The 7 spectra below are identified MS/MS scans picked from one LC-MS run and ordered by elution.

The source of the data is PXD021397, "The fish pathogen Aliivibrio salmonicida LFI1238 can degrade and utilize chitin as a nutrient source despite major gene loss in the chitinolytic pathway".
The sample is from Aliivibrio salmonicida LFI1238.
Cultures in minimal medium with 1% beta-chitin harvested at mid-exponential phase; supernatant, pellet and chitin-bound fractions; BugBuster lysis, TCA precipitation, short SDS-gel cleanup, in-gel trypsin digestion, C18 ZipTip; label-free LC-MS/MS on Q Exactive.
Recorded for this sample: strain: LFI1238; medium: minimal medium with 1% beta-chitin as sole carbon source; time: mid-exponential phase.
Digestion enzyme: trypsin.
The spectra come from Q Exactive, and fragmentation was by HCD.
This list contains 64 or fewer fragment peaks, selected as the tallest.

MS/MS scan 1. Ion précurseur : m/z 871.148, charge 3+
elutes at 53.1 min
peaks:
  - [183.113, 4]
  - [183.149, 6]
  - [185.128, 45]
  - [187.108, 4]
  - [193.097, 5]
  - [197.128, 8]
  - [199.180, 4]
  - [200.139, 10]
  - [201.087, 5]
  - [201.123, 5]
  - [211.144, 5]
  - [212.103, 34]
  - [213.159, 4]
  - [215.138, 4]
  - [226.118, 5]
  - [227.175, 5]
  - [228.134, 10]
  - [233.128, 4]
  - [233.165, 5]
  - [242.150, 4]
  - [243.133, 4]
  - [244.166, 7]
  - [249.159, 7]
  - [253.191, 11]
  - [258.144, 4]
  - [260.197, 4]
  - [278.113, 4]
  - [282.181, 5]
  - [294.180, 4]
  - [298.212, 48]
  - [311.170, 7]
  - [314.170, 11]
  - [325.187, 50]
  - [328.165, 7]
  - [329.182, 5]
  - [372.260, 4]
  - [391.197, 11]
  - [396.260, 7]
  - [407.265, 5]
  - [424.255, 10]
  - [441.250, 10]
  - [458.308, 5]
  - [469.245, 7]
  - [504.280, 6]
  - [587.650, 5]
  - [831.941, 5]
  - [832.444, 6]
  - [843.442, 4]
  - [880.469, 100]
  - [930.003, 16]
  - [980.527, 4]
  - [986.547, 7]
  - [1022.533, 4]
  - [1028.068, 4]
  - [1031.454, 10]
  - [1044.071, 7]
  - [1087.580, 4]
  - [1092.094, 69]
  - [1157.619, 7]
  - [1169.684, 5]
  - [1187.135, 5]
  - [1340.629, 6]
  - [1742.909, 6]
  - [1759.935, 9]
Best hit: ALIMPNLVPPVITTEQALSYRER (90%)
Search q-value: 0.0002
Ion assignments:
183.113  LS-18 internal
185.128  b2
197.128  VP internal
199.180  LI-28 internal
200.139  NL-28 internal
201.123  LS internal
212.103  PN internal
213.159  LV internal
215.138  IT internal
227.175  LI internal
228.134  NL internal
294.180  VPP internal
298.212  b3
325.187  PNL internal
407.265  LVPP internal
424.255  PNLV internal
831.941  y14^2
832.444  y14^2 iso1
880.469  y15^2
930.003  y16^2
986.547  y17^2
1022.533  y8
1092.094  y19^2
1157.619  y20^2
1742.909  y15-17
1759.935  y15

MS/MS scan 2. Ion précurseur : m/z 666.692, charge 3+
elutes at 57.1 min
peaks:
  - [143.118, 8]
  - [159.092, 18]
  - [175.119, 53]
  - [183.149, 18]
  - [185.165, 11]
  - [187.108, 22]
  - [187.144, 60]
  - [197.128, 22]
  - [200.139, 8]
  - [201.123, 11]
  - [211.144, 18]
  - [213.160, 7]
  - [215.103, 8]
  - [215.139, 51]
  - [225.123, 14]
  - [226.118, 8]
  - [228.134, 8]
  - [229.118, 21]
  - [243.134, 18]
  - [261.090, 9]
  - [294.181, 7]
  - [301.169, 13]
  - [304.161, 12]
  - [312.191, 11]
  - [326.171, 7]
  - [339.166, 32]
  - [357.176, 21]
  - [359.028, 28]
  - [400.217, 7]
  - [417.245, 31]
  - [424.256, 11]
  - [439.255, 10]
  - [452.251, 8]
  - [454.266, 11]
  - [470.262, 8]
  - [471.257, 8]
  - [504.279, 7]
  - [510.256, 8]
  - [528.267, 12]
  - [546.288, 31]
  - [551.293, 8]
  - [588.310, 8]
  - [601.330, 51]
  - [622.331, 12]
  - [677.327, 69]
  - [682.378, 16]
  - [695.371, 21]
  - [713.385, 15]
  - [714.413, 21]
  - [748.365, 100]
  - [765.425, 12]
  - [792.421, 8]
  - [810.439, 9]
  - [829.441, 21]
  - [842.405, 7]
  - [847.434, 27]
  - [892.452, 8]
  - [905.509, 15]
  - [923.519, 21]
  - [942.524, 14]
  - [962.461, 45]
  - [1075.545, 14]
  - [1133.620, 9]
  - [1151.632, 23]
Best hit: ELNIKDPLLDVAMELER (99%)
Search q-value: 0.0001
Ion assignments:
175.119  y1
183.149  PL-28 internal
187.108  DV-28 internal
200.139  LN-28 internal
201.123  LD-28 internal
211.144  PL internal
215.103  DV internal
215.139  a2
225.123  b2-18
228.134  LN internal
229.118  LD internal
243.134  b2
261.090  ME internal
304.161  y2
326.171  DPL internal
339.166  y5^2
357.176  b3
400.217  y3-17
417.245  y3
439.255  DPLL internal
452.251  b4-18
454.266  IKDP internal
470.262  b4
471.257  NIKD internal
546.288  y4
677.327  y5
695.371  b6-18
713.385  b6
748.365  y6
792.421  b7-18
810.439  b7
847.434  y7
905.509  b8-18
923.519  b8
962.461  y8
1075.545  y9
1133.620  b10-18
1151.632  b10

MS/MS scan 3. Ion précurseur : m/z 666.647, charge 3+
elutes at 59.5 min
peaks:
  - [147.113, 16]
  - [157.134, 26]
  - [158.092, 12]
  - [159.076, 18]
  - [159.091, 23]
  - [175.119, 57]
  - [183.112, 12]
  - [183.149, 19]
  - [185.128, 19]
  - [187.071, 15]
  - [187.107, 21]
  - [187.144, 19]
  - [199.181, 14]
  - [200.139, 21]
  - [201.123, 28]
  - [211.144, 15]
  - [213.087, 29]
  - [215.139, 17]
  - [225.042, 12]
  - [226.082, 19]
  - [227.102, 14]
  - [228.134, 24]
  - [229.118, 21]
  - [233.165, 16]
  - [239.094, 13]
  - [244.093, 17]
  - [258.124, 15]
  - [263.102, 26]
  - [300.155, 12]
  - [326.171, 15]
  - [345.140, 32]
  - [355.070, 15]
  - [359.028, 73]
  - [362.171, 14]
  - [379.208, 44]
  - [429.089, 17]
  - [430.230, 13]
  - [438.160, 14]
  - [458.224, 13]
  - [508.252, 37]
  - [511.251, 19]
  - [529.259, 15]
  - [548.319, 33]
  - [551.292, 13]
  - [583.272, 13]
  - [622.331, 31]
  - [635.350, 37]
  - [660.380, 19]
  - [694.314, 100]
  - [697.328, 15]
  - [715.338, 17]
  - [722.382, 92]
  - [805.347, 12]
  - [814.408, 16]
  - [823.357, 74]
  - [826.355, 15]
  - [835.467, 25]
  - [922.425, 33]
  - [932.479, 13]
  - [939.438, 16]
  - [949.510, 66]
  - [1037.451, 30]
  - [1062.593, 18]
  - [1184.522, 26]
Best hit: TGADIAWVFDVEGEEGFR (99%)
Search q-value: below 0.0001
Ion assignments:
158.092  y1-17
159.076  b2
159.091  imm W
175.119  y1
244.093  GAD internal
300.155  ADI internal
345.140  b4
362.171  VFD internal
379.208  y3
430.230  a5
458.224  b5
508.252  y4
511.251  b6-18
529.259  b6
694.314  y6
697.328  b7-18
715.338  b7
805.347  y7-18
814.408  b8
823.357  y7
922.425  y8
1037.451  y9
1184.522  y10

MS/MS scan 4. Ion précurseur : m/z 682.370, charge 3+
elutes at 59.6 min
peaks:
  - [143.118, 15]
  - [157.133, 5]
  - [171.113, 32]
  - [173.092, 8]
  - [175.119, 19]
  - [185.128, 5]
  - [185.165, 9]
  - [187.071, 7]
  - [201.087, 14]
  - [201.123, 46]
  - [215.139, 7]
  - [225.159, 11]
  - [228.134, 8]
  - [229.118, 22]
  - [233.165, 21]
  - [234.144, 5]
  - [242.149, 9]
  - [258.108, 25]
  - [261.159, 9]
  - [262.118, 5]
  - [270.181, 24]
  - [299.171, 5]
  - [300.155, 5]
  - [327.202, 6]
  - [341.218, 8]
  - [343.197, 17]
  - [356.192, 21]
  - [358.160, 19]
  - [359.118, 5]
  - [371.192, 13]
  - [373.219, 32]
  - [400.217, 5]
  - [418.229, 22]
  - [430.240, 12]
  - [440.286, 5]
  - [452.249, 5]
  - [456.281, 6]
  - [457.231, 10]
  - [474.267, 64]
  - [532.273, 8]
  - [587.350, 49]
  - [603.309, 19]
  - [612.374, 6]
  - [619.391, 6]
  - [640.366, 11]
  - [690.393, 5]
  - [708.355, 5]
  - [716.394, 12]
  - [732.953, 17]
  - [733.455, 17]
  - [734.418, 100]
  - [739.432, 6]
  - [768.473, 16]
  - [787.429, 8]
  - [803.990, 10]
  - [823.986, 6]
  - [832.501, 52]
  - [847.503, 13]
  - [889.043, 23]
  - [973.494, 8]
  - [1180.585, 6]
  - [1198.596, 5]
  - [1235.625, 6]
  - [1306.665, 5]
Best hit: AEGILGVVAGDDTIFITPTR (99%)
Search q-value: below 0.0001
Ion assignments:
143.118  GI-28 internal
171.113  GI internal
173.092  a2
175.119  y1
187.071  EG internal
201.087  b2
215.139  TI internal
228.134  VAG internal
233.165  IF-28 internal
258.108  b3
261.159  IF internal
270.181  LGV internal
300.155  EGI internal
327.202  GVVA internal
341.218  GILG internal
343.197  a4
356.192  y3-17
359.118  AGDD internal
371.192  b4
373.219  y3
474.267  y4
587.350  y5
612.374  a7
640.366  b7
734.418  y6
739.432  b8
847.503  y7
1180.585  b13-18
1198.596  b13
1235.625  y11
1306.665  y12

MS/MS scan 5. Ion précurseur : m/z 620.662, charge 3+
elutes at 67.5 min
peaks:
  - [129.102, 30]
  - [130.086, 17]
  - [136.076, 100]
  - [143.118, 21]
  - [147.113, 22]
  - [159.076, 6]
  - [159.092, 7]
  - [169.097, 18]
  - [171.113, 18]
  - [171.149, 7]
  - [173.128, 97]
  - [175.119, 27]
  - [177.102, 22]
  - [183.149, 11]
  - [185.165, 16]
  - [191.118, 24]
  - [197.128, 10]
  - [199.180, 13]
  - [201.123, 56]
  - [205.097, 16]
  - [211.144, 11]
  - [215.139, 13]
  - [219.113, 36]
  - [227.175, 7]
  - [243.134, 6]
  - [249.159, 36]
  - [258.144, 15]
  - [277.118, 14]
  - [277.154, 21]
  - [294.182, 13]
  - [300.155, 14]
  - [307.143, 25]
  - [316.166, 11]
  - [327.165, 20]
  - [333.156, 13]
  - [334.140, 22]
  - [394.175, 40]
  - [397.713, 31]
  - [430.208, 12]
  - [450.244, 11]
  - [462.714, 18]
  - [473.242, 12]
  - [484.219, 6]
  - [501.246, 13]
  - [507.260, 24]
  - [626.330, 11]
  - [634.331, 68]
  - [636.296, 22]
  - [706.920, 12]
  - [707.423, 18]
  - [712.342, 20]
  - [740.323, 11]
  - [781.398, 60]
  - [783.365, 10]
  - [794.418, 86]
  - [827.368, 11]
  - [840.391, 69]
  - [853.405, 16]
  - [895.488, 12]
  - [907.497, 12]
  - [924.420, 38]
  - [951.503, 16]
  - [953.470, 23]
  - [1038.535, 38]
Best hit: LYLGEFAILGFELSC[Carbamidomethyl]K (99%)
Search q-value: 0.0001
Ion assignments:
129.102  y1-18
130.086  y1-17
136.076  imm Y
147.113  y1
249.159  a2
277.154  b2
300.155  LGE internal
307.143  y2
334.140  GEF internal
394.175  y3
507.260  y4
634.331  y11-17^2
636.296  y5
783.365  y6
794.418  b7
840.391  y7
907.497  b8
953.470  y8

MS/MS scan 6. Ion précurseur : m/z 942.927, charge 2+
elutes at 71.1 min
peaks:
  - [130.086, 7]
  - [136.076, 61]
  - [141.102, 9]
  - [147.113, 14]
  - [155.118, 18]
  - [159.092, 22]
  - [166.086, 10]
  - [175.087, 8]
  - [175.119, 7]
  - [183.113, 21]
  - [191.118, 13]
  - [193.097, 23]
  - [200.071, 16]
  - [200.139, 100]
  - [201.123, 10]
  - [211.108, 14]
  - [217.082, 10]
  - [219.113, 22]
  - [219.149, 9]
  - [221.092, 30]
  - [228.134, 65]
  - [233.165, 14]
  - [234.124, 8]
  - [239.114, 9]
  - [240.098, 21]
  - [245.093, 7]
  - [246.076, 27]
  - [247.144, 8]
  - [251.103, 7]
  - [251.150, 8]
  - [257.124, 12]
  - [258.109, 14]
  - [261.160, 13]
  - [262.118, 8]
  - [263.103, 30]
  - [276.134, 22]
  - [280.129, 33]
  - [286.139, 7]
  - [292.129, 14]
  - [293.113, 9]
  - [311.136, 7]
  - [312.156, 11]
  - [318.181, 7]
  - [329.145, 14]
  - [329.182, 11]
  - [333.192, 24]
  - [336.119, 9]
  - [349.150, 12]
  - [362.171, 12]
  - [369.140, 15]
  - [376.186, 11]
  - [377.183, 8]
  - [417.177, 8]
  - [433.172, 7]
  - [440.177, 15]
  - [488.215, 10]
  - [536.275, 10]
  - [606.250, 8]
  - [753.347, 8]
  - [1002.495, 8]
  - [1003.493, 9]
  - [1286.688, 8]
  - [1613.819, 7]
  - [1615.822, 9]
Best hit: GYQQEAYETGFAFLNF (90%)
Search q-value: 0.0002
Ion assignments:
136.076  imm Y
166.086  y1
193.097  a2
221.092  b2
262.118  y2-18
263.103  y2-17
276.134  GFA internal
280.129  y2
311.136  QEA-18 internal
329.145  QEA internal
349.150  b3
376.186  y3-17
377.183  TGFA internal
606.250  b5

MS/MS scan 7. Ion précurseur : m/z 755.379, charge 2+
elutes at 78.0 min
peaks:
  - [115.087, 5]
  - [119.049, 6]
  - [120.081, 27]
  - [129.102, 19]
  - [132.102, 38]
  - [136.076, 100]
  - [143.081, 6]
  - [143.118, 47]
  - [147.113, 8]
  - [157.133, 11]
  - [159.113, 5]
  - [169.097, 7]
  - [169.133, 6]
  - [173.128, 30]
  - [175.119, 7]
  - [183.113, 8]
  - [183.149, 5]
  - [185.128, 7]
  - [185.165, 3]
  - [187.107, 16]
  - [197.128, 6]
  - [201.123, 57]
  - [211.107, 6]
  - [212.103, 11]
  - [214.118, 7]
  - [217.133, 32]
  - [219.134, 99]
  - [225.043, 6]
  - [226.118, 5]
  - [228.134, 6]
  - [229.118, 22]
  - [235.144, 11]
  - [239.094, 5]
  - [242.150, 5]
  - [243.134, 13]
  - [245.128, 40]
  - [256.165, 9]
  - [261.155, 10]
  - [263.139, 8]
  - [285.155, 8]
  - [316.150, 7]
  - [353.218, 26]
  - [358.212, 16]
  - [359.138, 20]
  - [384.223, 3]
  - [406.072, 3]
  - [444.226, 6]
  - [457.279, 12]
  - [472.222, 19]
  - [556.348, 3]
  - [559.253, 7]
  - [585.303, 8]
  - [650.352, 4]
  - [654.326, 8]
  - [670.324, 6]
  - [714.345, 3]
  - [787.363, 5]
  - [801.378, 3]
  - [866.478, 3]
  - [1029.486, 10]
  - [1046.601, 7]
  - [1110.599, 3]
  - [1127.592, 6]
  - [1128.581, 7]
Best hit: DLSPNM[Oxidation]ILEYVSL (99%)
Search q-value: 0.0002
Ion assignments:
132.102  y1
136.076  imm Y
201.123  a2
211.107  b2-18
219.134  y2
229.118  b2
316.150  b3
359.138  PNM[Oxidation] internal
472.222  PNM[Oxidation]I internal
585.303  PNM[Oxidation]IL internal
714.345  PNM[Oxidation]ILE internal
787.363  b7
1029.486  b9
Likely co-fragmented peptide: QVGIPFIVVFM[Oxidation]NK, 2+, precursor 754.42. Ions: y1 147.113, b2 228.134, y2 261.155, b3 285.155, y5 654.326, y7 866.478, y9 1110.599